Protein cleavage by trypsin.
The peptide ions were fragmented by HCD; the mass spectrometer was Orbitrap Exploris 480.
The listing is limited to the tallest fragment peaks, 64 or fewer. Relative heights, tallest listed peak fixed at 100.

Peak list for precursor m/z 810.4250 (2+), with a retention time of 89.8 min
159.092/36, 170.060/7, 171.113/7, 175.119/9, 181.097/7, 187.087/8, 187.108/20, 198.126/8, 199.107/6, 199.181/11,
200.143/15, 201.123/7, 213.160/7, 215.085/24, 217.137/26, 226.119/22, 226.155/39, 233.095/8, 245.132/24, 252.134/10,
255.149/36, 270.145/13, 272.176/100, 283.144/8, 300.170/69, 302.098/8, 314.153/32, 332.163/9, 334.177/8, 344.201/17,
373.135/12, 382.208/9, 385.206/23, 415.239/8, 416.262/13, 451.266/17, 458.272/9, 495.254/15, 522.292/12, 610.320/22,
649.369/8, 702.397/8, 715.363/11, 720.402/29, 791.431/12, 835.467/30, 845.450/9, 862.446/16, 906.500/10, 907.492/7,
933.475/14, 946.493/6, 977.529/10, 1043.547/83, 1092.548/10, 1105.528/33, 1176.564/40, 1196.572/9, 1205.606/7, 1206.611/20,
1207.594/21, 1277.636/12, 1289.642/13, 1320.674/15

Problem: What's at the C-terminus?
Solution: Proline, symbol P.

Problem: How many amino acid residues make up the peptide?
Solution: Residue count: 15.

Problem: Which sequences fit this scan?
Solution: WLIDDAAPKPQPTAP - almost certain, 99%

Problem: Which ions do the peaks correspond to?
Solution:
ion	m/z
a2	272.176
b2	300.170
imm W	159.092
y8	835.467
y7-H2O	720.402
y4	385.206
y6	610.320
y12	1207.594
y2	187.108
internal-PKPQ	451.266
y5-H2O	495.254
y13	1320.674
y3-H2O	270.145
internal-DDAA	373.135
y10	977.529
y9	906.500
internal-PKPQPT	649.369
internal-DDA	302.098
Further peaks fit a co-eluting peptide: MTVIAGDAFGAESPVR (2+, m/z 810.91): y1 175.119, b2 233.095, b3 332.163, y4 458.272, y8 862.446, y9 933.475, y11 1105.528, y12 1176.564, y13 1289.642